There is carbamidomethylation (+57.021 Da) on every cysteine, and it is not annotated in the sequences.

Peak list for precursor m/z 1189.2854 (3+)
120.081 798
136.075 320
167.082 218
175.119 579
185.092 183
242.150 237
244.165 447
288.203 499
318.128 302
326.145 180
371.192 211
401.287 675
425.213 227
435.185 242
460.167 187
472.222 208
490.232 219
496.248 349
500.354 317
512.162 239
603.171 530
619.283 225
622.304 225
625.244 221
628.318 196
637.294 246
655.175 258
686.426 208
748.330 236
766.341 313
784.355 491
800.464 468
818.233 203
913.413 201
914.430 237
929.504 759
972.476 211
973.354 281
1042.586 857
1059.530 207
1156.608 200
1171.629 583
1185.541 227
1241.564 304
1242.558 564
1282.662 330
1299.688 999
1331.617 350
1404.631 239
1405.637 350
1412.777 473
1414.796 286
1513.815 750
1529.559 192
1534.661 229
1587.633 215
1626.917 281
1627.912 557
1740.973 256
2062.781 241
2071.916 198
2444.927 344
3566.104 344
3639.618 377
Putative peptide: TTFSAFEPSYSLPNNVALLTLQELENGEVLLR [strong]
Mass error: -0.2 ppm; Matched intensity: 55%; Bond coverage: 15 of 31; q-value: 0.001; Neutral mass: 3564.834 Da; Order not shown by the fragments: T1-E7, P8-L12, P13-L18, G27-E28
Fragment ions:
| m/z | ion |
|---|---|
| 120.081 | F immonium |
| 136.075 | Y immonium |
| 175.119 | y1 |
| 185.092 | b2-18 |
| 242.150 | internal LQ |
| 288.203 | y2 |
| 326.145 | internal PNN |
| 371.192 | internal LQE |
| 401.287 | y3 |
| 425.213 | internal PNNV |
| 435.185 | internal SAFE |
| 490.232 | b5-18 |
| 496.248 | internal PNNVA |
| 500.354 | y4 |
| 637.294 | b6-18 |
| 686.426 | y6 |
| 766.341 | b7-18 |
| 784.355 | b7 |
| 800.464 | y7 |
| 929.504 | y8 |
| 1042.586 | y9 |
| 1171.629 | y10 |
| 1282.662 | y11-17 |
| 1299.688 | y11 |
| 1331.617 | b12 |
| 1412.777 | y12 |
| 1513.815 | y13 |
| 1626.917 | y14 |

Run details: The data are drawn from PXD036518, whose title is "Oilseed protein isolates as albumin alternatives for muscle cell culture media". Sample conditions: organism: Brassica napus; material: rapeseed protein isolate; extract: alkaline extraction, acid precipitation, soluble at pH 7.2, ultrafiltration 3 kDa. The peptides come from proteins digested with trypsin. These are HCD spectra acquired on Orbitrap Exploris 480.